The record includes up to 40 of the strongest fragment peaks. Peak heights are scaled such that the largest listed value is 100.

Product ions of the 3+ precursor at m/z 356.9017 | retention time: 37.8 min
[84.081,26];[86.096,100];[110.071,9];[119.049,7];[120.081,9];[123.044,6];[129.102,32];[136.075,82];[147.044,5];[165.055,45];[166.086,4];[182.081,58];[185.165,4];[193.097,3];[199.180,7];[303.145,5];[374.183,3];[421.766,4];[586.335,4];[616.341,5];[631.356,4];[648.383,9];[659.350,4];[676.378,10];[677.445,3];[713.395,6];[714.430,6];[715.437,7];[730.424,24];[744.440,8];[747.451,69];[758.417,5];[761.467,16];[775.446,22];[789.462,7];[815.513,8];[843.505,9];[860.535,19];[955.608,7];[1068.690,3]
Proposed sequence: IIKKVIAHF [high]
Mass error: -2.1 ppm
Bonds covered: 7 of 8
From protein: VPS35 endosomal protein-sorting factor-like (VPS35L, Q7Z3J2)
Protein's organism: Homo sapiens
Neutral mass: 1067.683 Da
Order not shown by the fragments: V5-I6
Assigned peaks: 166.086: y1, 303.145: y2, 374.183: y3, 586.335: y5, 714.430: y6, 421.766: y7^2, 955.608: y8, 199.180: a2, 1068.690: parent, 84.081: imm K-NH3, 86.096: imm L/I, 110.071: imm H, 120.081: imm F

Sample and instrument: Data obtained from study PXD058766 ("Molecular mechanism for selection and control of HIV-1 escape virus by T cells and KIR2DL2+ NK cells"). Organisms in this study: Homo sapiens and Human immunodeficiency virus 1. Recorded for this sample: strain: CD4.221-C*12:02; material: B lymphoblastoid cells; treatment: HIV-1 NL4-3 PolV472A infection; genotype: virus Pol V472A mutant; time: 3 days post infection; extract: HLA class I peptides (W6/32 immunoprecipitation); fraction: even fraction pool. Digestion protocol: none (no protease). Mass spectrometer: Q Exactive HF.